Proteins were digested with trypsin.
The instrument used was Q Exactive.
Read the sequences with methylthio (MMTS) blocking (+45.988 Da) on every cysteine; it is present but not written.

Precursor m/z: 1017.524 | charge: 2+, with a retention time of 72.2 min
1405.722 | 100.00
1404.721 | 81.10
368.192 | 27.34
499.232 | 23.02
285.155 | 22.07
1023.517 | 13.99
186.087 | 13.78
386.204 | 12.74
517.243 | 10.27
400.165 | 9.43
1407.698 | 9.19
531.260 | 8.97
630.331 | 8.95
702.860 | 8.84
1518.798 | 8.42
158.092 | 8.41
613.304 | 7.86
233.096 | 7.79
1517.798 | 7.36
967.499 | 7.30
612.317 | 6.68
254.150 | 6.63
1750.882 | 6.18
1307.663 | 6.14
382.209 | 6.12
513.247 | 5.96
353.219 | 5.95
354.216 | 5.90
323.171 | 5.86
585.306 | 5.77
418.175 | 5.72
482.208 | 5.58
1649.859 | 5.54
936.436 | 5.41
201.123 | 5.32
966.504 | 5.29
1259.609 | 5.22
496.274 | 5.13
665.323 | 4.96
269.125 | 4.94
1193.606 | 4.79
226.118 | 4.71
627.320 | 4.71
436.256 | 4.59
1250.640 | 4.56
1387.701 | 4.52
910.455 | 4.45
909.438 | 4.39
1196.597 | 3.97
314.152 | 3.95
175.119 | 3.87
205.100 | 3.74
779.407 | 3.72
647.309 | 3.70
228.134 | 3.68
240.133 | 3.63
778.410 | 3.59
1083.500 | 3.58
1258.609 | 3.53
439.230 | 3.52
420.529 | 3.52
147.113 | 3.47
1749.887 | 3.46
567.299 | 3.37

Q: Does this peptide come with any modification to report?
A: Modifications to report: none.

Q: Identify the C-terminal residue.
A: It is lysine (K).

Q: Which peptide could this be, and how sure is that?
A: NAVTMLPGGGIGPELMSYVK
Chance of being right: 99%

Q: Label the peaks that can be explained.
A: [(147.113, "y_1"), (158.092, "a_2"), (186.087, "b_2"), (201.123, "internal VT"), (205.100, "internal TM-28"), (228.134, "internal GGI"), (233.096, "internal TM"), (269.125, "internal PGGG"), (285.155, "b_3"), (368.192, "b_4-18"), (382.209, "internal PGGGI"), (386.204, "b_4"), (439.230, "internal PGGGIG"), (496.274, "y_4"), (499.232, "b_5-18"), (517.243, "b_5"), (612.317, "b_6-18"), (613.304, "b_6-17"), (627.320, "y_5"), (630.331, "b_6"), (702.860, "y_14^2"), (966.504, "y_8"), (1023.517, "y_9"), (1193.606, "y_11"), (1250.640, "y_12"), (1307.663, "y_13"), (1387.701, "y_14-17"), (1404.721, "y_14"), (1405.722, "y_14+i"), (1517.798, "y_15"), (1518.798, "y_15+i"), (1749.887, "y_17"), (1750.882, "y_17+i")]

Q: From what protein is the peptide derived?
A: Isocitrate dehydrogenase [NAD] subunit gamma, mitochondrial-like isoform X1 (LOC103516741, A0A1S4EKI7), residues 44 to 63.

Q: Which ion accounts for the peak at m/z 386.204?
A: You are looking at b_4 at m/z 386.204, which corresponds to the first 4 residues (NAVT), charge 1+.